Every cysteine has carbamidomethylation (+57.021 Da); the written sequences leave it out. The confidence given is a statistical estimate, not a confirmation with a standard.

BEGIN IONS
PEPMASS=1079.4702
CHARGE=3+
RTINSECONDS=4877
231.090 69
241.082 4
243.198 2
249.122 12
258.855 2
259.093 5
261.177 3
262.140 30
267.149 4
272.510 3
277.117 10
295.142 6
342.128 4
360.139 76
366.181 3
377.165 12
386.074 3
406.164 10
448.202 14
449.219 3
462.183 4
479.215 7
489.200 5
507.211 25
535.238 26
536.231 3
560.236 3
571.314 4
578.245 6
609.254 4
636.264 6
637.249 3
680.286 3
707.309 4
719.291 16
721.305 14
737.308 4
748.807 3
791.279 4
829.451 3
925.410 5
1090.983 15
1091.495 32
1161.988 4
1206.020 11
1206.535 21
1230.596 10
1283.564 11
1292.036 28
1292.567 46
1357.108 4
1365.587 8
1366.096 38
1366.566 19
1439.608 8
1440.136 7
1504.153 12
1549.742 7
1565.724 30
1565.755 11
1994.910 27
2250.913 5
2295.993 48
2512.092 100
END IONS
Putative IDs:
* TEEFFATDDGEGAW[Oxidation]DYRPEGILWSADDK - 55%
* TEEFFATDDGEGAWDYRPEGILW[Oxidation]SADDK - 10%
Same sequence; the site is what is uncertain.
Neutral mass: 3235.389 Da
Interpreted peaks for the leading candidate: 241.082 (int. EE-H2O) | 249.122 (int. EF-CO) | 259.093 (int. EE) | 262.140 (y2) | 267.149 (int. FF-CO) | 277.117 (int. EF) | 295.142 (int. FF) | 342.128 (b3-H2O) | 360.139 (b3) | 366.181 (int. FFA) | 377.165 (y3) | 448.202 (y4) | 489.200 (b4-H2O) | 507.211 (b4) | 535.238 (y5) | 636.264 (b5-H2O) | 707.309 (b6-H2O) | 721.305 (y6) | 925.410 (y15-NH3²⁺) | 1090.983 (y19²⁺) | 1206.020 (y21²⁺) | 1230.596 (y11) | 1283.564 (y23-NH3²⁺) | 1357.108 (y24-NH3²⁺) | 1365.587 (y24²⁺) | 1549.742 (y13) | 1994.910 (y17) | 2295.993 (y20) | 2512.092 (y22)

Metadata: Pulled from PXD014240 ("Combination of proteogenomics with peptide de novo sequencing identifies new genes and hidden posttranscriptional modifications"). The sample material stems from Sordaria macrospora. Sample details: strain: R19027 (wild type); genotype: wild type; genome: PRJNA391581; material: mycelium; time: 7 days; medium: BMM liquid medium; method: trypsin digestion, pH 8. The protease used was trypsin.